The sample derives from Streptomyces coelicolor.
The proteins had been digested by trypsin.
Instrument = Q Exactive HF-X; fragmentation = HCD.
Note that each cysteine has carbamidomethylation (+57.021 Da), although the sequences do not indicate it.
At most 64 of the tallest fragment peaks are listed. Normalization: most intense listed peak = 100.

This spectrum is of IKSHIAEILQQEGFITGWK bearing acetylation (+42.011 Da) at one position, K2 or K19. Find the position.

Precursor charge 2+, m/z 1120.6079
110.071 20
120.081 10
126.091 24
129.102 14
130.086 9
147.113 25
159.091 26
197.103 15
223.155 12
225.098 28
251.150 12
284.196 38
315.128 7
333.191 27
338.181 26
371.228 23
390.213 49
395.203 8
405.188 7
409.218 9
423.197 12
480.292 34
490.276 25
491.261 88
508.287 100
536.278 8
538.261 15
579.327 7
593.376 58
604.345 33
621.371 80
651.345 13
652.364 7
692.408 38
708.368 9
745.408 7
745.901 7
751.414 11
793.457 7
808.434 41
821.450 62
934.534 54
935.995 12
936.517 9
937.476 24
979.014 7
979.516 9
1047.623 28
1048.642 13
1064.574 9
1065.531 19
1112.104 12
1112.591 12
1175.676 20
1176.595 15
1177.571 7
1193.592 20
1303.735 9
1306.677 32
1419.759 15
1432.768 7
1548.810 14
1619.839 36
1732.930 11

IK[+42.0106]SHIAEILQQEGFITGWK, modified at K2. Placement on K2 fits y4 at 491.261, b4 at 508.287 and b5 at 621.371; placement on K19 does not.

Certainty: 99%
Assignments: 110.07 = H immonium, 120.08 = F immonium, 126.09 = K(ac)-NH3 immonium, 129.10 = y1-H2O, 130.09 = y1-NH3, 147.11 = y1, 159.09 = W immonium, 197.10 = internal SH-CO, 223.16 = internal HI-CO, 225.10 = internal SH, 251.15 = internal HI, 284.20 = b2, 315.13 = internal QEG, 333.19 = y2, 338.18 = internal SHI, 371.23 = b3, 390.21 = y3, 395.20 = internal K[+42.0106]SH, 409.22 = internal SHIA, 480.29 = a4, 490.28 = b4-H2O, 491.26 = y4, 508.29 = b4, 593.38 = a5, 604.35 = y5, 621.37 = b5, 652.36 = b11²⁺, 692.41 = b6, 745.41 = b13²⁺, 751.41 = y6, 793.46 = a7, 808.43 = y7, 821.45 = b7, 934.53 = b8, 937.48 = y8, 979.01 = y17²⁺, 979.52 = y17²⁺ M+1, 1047.62 = b9, 1065.53 = y9, 1175.68 = b10, 1193.59 = y10, 1303.74 = b11, 1306.68 = y11, 1419.76 = y12, 1432.77 = b12, 1548.81 = y13, 1619.84 = y14, 1732.93 = y15